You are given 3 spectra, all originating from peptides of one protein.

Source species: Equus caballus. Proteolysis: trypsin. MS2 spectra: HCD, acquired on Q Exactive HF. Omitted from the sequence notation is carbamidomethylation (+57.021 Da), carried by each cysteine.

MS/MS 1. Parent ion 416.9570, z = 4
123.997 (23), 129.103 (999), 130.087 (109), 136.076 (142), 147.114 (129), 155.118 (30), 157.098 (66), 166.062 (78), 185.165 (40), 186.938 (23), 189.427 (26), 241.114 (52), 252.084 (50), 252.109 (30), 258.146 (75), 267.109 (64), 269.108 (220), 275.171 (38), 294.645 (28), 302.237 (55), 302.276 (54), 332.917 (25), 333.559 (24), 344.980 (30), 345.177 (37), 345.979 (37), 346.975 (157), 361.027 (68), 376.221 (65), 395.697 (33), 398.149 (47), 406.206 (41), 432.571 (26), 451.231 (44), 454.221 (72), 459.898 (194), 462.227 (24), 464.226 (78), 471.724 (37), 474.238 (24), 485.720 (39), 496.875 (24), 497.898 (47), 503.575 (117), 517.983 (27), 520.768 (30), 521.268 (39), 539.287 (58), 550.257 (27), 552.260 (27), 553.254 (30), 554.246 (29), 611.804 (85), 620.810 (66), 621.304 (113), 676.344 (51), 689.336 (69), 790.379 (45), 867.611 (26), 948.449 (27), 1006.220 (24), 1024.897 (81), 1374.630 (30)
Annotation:
* 129.103 = a2
* 130.087 = y1-NH3
* 136.076 = immonium Y
* 147.114 = y1
* 157.098 = b2
* 241.114 = internal-MH-CO
* 252.109 = internal-HN
* 258.146 = y2-NH3
* 267.109 = internal-HE
* 269.108 = internal-MH
* 275.171 = y2
* 376.221 = y3
* 395.697 = y6(2+)
* 398.149 = internal-MHE
* 451.231 = internal-HEAL
* 459.898 = y11(3+)
* 464.226 = y7(2+)
* 503.575 = y12(3+)
* 520.768 = y8(2+)
* 521.268 = y4-H2O
* 539.287 = y4
* 554.246 = b5
* 611.804 = y10-H2O(2+)
* 620.810 = y10(2+)
* 676.344 = y5
* 689.336 = y11(2+)
* 790.379 = y6
Interpretation: GVMHEALHNHYTQK [high]

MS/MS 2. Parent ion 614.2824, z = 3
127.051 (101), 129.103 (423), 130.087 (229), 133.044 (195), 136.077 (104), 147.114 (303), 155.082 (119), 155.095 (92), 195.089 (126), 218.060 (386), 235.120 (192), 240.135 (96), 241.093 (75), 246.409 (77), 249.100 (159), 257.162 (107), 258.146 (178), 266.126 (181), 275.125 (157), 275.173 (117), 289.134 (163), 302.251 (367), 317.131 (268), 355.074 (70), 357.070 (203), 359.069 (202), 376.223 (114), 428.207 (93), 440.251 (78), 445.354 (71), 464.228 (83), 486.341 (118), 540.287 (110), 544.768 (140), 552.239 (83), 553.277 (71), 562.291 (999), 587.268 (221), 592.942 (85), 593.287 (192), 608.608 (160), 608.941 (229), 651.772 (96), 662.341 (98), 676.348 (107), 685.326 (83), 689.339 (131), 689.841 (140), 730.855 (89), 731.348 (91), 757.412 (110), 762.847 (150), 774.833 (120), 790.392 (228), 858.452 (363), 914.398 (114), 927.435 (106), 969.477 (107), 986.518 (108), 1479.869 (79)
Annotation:
* 129.103 = y1-H2O
* 130.087 = y1-NH3
* 133.044 = a1
* 136.077 = immonium Y
* 147.114 = y1
* 218.060 = b2
* 257.162 = y2-H2O
* 258.146 = y2-NH3
* 275.173 = y2
* 289.134 = a3
* 317.131 = b3
* 376.223 = y3
* 464.228 = y7(2+)
* 608.608 = precursor-NH3(3+)
* 608.941 = precursor-NH3(3+) M+1
* 651.772 = b11(2+)
* 676.348 = y5
* 689.339 = y11(2+)
* 689.841 = y11(2+) M+1
* 730.855 = y12-CH4SO(2+)
* 762.847 = y12(2+)
* 774.833 = b13-H2O(2+)
* 790.392 = y6
* 914.398 = b8
* 927.435 = y7
Interpretation: CGVM[Oxidation]HEALHNHYTQK [high]

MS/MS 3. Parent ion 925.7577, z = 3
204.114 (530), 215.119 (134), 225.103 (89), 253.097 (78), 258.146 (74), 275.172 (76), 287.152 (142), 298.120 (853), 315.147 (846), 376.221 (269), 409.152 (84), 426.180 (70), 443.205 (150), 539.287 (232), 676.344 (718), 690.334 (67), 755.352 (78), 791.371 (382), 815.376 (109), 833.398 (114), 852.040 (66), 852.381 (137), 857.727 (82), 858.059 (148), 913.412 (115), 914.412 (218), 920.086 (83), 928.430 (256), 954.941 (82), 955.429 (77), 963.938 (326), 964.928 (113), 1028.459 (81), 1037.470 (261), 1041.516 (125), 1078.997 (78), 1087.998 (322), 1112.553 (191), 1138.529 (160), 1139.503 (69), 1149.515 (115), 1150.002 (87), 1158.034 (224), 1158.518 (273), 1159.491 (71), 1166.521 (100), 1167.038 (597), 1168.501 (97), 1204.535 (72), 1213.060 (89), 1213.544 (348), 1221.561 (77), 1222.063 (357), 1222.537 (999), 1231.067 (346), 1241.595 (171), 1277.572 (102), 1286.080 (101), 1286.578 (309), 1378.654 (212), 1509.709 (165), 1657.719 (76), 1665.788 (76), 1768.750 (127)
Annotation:
* 258.146 = y2-NH3
* 275.172 = y2
* 287.152 = a2
* 298.120 = b2-NH3
* 315.147 = b2
* 376.221 = y3
* 426.180 = b3-NH3
* 443.205 = b3
* 539.287 = y4
* 676.344 = y5
* 755.352 = y12(2+)
* 791.371 = y6
* 833.398 = y14(2+)
* 913.412 = y15(2+)
* 920.086 = precursor-NH3(3+)
* 928.430 = y7
* 954.941 = y16-H2O(2+)
* 955.429 = y16-NH3(2+)
* 963.938 = y16(2+)
* 1028.459 = y17-H2O(2+)
* 1037.470 = y17(2+)
* 1041.516 = y8
* 1078.997 = y18-H2O(2+)
* 1087.998 = y18(2+)
* 1112.553 = y9
* 1138.529 = y19(2+)
* 1158.034 = y20-H2O(2+)
* 1158.518 = y20-NH3(2+)
* 1167.038 = y20(2+)
* 1222.063 = y21-H2O(2+)
* 1222.537 = y21-NH3(2+)
* 1231.067 = y21(2+)
* 1241.595 = y10
* 1286.080 = y22-H2O(2+)
* 1286.578 = y22-NH3(2+)
* 1378.654 = y11
* 1509.709 = y12
* 1665.788 = y14
Interpretation: WQQGTTFTCGVMHEALHN[Deamidated]HYTQK [high]

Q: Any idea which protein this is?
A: Immunoglobulin gamma 1 heavy chain constant region (IGHC1, Q95M34).

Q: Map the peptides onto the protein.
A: WQQGTTFTCGVMHEALHNHYTQK (307-329), CGVMHEALHNHYTQK (315-329), GVMHEALHNHYTQK (316-329).

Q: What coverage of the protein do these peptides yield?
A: Sequence coverage is 7% (23 of 337 residues).